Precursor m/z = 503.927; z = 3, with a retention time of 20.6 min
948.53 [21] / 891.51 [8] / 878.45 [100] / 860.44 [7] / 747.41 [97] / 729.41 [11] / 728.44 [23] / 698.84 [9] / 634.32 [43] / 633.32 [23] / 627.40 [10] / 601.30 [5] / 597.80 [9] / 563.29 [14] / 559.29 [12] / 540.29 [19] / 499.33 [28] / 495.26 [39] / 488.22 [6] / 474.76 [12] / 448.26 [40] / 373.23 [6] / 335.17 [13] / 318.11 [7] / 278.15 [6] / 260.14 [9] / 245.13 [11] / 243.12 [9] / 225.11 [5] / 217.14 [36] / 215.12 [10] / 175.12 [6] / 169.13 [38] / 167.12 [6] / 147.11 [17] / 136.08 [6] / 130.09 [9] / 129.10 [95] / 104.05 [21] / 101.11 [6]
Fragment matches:
y1+ +R 175.12
y4+ +PVK 499.33
y5+ +Q 627.40
y6+ +T 728.44
y7+ +Y 891.51
y8+ +G 948.53
y8++ 474.76
y9++ +M 540.29
y10++ +D 597.80
y11++ +A 633.32
y12++ +M 698.84
b2+ +LM 245.13
a2+ 217.14
MAD internal 318.11
K immonium 101.11
M immonium 104.05
Y immonium 136.08
Proposed peptides:
1. LMADMGYTQPVKR - 99%
Calculated monoisotopic mass: 1508.7480 Da
Intensity explained: 30%
Bonds covered: 10 of 12
From protein: 3-hydroxyacyl-CoA dehydrogenase NAD-binding protein (Celly_2545, F0RIL8)
Protein's organism: Cellulophaga lytica
Measured neutral mass: 1508.759 Da
Order taken from the database: P10-K12

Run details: The study covers Cellulophaga lytica and Pseudosulfitobacter pseudonitzschiae. Experimental condition: material: cells from agar colonies; medium: RMAR agar (1.2% agar). The protease here was trypsin. Recorded with HCD fragmentation (instrument: Orbitrap Exploris 480).